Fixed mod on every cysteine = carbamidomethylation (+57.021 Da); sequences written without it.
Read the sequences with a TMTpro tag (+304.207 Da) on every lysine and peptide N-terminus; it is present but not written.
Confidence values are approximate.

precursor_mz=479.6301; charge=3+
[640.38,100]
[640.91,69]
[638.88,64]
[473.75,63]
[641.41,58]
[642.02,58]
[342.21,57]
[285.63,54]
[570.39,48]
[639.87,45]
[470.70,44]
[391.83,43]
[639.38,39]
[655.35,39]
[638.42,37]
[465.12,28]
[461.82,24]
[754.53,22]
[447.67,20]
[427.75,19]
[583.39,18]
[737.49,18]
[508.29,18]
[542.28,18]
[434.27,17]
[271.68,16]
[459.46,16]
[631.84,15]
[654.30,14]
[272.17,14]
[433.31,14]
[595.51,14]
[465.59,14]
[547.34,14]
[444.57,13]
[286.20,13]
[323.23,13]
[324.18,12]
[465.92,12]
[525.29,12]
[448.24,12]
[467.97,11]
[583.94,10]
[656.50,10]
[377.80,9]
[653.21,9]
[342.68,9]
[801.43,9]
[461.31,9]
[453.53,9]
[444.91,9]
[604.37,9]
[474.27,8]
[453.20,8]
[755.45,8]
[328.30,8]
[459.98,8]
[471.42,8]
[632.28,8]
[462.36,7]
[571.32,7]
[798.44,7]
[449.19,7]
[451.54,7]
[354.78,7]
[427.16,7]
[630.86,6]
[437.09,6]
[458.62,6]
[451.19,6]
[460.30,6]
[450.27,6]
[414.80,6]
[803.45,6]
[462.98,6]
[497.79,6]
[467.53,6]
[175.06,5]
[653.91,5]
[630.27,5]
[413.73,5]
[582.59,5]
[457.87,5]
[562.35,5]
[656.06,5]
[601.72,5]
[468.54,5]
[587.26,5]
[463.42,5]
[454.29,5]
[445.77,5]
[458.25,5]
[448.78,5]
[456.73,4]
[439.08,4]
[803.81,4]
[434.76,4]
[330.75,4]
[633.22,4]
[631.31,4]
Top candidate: AGHIVLNRPR (99%)
Chemical formula: C57[13C]7H110N20[15N]2O15 | Precursor mass error: -0.8 ppm | Share of listed intensity explained: 29% | Cleavages seen: 7 of 9 | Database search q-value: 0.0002 | Organism: Streptomyces formicae | Measured neutral mass: 1435.868 Da
Annotation: 175.06 -> y1, 272.17 -> y2, 285.63 -> b3++, 342.21 -> b4++, 377.80 -> y6++, 391.83 -> b5++, 433.31 -> b2, 434.27 -> y7++, 448.24 -> b6++, 473.75 -> precursor-H2O+++, 525.29 -> y4-NH3, 542.28 -> y4, 570.39 -> b3, 571.32 -> b3 M+1, 583.39 -> b8++, 631.84 -> b9++, 655.35 -> y5, 754.53 -> y6, 755.45 -> y6 M+1

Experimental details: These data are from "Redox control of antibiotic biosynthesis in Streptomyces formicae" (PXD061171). Sample: Streptomyces formicae. Experimental condition: material: whole-cell biomass; medium: SFM agar; time: 5 days growth. Protein digestion was performed with trypsin. Fragment spectra were generated by CID and measured on Orbitrap Eclipse. Fragment masses are of low resolution, good to about 0.5 m/z.